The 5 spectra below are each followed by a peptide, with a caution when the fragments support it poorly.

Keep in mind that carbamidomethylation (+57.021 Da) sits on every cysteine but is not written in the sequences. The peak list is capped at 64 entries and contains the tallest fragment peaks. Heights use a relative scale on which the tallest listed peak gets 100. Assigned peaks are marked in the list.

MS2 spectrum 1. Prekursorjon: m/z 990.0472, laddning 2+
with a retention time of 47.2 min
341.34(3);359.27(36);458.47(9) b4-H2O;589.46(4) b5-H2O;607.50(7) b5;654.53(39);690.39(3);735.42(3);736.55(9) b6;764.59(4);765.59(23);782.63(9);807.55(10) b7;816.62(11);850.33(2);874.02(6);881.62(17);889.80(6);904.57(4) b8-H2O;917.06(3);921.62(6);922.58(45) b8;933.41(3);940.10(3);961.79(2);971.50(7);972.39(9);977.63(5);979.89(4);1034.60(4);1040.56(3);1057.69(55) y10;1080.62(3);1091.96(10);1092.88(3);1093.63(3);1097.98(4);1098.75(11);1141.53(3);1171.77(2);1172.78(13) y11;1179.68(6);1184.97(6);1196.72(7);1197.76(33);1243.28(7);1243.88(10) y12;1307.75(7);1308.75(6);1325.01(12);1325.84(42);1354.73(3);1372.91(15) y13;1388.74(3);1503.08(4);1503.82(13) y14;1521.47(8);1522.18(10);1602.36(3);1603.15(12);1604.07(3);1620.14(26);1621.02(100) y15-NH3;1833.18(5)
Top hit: ILDK[+6.0201]MEADGLVQPVVPDK[+6.0201]
Certainty: 80%

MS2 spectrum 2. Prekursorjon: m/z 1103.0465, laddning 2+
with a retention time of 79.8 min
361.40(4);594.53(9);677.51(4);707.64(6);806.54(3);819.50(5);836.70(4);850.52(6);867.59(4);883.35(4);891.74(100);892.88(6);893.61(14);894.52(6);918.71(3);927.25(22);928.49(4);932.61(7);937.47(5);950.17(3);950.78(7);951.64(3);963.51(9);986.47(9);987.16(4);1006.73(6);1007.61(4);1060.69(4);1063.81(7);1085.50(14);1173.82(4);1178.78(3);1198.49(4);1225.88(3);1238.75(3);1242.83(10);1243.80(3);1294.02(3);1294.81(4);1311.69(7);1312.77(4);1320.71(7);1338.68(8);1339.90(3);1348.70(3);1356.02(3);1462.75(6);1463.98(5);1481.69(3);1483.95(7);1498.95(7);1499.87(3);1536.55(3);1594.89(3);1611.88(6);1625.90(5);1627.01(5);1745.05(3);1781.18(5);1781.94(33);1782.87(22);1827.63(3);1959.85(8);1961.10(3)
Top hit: unassigned

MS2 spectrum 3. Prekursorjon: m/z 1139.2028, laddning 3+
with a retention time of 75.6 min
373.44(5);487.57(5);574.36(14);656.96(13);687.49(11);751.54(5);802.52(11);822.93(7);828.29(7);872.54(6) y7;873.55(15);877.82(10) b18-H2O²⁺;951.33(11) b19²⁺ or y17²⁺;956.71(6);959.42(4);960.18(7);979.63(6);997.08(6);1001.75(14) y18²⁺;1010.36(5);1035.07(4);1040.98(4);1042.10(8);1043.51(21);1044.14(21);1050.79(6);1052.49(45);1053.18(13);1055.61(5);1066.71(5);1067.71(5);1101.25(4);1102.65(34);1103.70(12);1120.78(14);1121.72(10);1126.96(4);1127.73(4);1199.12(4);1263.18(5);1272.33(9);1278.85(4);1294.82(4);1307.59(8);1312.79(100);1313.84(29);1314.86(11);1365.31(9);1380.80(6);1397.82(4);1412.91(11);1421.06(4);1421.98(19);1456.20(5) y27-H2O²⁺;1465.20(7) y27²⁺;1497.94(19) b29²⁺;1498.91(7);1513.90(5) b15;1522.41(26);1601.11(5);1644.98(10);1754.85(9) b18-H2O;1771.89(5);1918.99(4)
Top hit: RSIAGTDSSDSTAYTTASESSPQLKDSHNPFR at M+2
Certainty: 60%

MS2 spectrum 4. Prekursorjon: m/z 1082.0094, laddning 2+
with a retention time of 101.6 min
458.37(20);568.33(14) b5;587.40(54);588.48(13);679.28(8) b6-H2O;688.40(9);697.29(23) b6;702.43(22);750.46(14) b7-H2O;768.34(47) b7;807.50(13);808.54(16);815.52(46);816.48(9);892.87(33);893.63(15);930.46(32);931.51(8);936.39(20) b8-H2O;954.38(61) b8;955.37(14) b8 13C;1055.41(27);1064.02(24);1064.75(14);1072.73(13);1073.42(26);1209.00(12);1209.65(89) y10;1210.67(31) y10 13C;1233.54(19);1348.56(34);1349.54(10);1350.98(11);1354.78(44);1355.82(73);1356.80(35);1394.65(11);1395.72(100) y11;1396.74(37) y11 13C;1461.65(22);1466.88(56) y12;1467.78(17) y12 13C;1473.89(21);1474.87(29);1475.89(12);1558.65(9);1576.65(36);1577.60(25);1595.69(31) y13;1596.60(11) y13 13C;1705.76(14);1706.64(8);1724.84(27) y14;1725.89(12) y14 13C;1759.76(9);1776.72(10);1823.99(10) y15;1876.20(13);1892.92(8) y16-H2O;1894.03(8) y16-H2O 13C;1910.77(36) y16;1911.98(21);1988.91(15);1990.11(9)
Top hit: HDSVEEAWLCDIDEAVIR[+6.0201]
Certainty: 90%
PTMs: a heavy SILAC label on R18 | Explained intensity: 43% | Protein match: Spermidine synthase SPE3 (SPE3, Q12074) | Residues: 109-126

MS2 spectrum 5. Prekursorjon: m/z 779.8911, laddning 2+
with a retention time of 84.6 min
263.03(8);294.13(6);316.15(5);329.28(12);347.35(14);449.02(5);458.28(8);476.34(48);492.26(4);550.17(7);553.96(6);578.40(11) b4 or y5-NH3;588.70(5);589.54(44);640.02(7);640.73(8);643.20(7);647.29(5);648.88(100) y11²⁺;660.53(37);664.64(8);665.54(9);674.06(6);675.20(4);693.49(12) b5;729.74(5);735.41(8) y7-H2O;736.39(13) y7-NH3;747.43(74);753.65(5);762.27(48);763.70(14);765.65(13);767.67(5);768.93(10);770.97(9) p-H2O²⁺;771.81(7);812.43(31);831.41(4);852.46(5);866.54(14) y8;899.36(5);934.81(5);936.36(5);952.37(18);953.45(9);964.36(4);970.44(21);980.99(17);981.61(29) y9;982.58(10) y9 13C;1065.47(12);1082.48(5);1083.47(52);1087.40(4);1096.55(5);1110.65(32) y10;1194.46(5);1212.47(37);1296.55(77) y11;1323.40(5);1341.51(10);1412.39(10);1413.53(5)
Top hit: VYWEDLSAIEEAK[+6.0201]
Certainty: 99%
PTMs: a heavy SILAC label on K13 | Explained intensity: 31% | Protein match: Kelch repeat-containing protein 3 (KEL3, Q08979) | Residues: 498-510

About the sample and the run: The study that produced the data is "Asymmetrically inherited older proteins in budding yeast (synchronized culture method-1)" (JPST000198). The sample originates from Saccharomyces cerevisiae. The digestion used trypsin. Run on LTQ Orbitrap. Fragment tolerance: 0.5 m/z.